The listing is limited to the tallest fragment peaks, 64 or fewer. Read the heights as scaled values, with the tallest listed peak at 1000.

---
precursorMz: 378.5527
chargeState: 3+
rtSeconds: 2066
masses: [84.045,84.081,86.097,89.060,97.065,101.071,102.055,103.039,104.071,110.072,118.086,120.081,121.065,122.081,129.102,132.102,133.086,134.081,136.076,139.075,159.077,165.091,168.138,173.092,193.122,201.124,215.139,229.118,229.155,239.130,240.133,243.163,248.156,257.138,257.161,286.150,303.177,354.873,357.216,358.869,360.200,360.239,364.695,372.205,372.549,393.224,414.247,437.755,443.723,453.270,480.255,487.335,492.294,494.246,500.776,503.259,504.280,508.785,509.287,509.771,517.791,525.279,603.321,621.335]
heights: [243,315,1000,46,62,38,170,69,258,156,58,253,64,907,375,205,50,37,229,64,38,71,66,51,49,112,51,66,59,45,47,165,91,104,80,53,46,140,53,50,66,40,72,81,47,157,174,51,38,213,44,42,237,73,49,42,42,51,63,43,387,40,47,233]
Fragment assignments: y3 +FRA at 393.224 | y4 +V at 492.294 | y5 +E at 621.335 | b2 +RE at 286.150 | b3 +K at 414.247 | b4++ +V at 257.161 | y5-H2O at 603.321 | b4-H2O++ at 248.156 | precursor-H2O+++ at 372.549 | imm(E-H2O) at 84.045 | imm(K-NH3) at 84.081 | imm(E) at 102.055 | imm(F) at 120.081
Peptide candidates: {"REKVEVFRA": "near certain, 98%"}
Modifications: none | Formula: C50H84N16O14 | Mass error: +0.9 ppm | Explained intensity: 25% | Bonds covered: 5 of 8 | Source protein: Intraflagellar transport protein 27 homolog (IFT27, Q9BW83) | Residues: 176-184 | Observed mass: 1132.636 Da | Order taken from the database: R1-E2, F7-A9

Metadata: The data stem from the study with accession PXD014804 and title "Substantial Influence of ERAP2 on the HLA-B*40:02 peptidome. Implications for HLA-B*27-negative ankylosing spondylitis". Organism(s): Homo sapiens. The sample: strain: HMy2.C1R transfected with HLA-B*40:02; material: B lymphoblastoid cells; extract: HLA class I-bound peptides (W6/32 immunoaffinity, acid elution). Digestion enzyme: none used. Fragmentation by HCD; spectra measured on Q Exactive.